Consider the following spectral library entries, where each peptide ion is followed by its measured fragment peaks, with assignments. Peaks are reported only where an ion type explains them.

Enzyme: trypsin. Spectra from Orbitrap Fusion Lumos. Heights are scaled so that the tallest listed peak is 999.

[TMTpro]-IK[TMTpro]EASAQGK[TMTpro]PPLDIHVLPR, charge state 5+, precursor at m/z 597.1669
110.071 (256)(imm. H) 173.092 (135)(int. EA-CO) 201.086 (66)(int. EA) 251.150 (106)(int. IH) 255.145 (65)(y2-NH3+) 272.171 (148)(y2+)
305.214 (182)(whole tag) 311.194 (545)(y5++) 326.170 (76)(int. PLD) 350.218 (70)(int. IHV) 367.736 (300)(y6++) 385.255 (290)(y3+)
418.298 (73)(b1+) 423.223 (380)(int. PPLD) 425.804 (110)(b2++) 484.323 (770)(y4+) 490.327 (288)(b3++) 525.843 (223)(b4++)
530.318 (102)(y9++) 560.354 (107)(b5-H2O++) 569.359 (247)(b5++) 578.844 (377)(y10++) 604.878 (267)(b6++) 609.381 (999)(b9+++)
621.381 (381)(y5+) 668.906 (133)(b7++) 734.466 (216)(y6+) 750.119 (690)(b13+++) 787.814 (135)(b14+++) 823.503 (80)(y12++)
824.008 (105)(y12++ isotope) 833.500 (154)(b15+++) 849.492 (173)(y7+) 913.565 (103)(b9++) 962.576 (62)(y8+) 966.573 (43)(y15++)
1059.627 (199)(y9+) 1139.658 (28)(y10-NH3+) 1156.679 (352)(y10+)
Probability correct: 0.99

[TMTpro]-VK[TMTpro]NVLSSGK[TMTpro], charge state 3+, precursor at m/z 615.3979
305.213 (195)(whole tag) 376.287 (110)(a1+) 404.283 (304)(b1+) 418.798 (175)(b2++) 451.321 (115)(y1+) 475.816 (723)(b3++)
508.340 (304)(y2+) 525.352 (999)(b4++) 581.893 (484)(b5++) 595.374 (391)(y3+) 609.721 (82)(prec-NH3+++) 625.409 (136)(b6++)
668.924 (75)(b7++) 682.404 (803)(y4+) 697.436 (64)(b8++) 720.955 (236)(y8++) 795.489 (575)(y5+) 1008.606 (164)(y7+)
1049.693 (91)(b4+) 1162.786 (67)(b5+)
Probability correct: 0.99

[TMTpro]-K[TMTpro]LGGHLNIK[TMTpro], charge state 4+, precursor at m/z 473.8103
305.216 (176)(whole tag) 367.908 (170)(b5+++) 369.263 (45)(b1++) 451.320 (999)(y1+) 482.826 (395)(b4++) 551.356 (303)(b5++)
564.405 (293)(y2+) 664.919 (57)(b7++) 678.448 (108)(y3+)
Probability correct: 0.99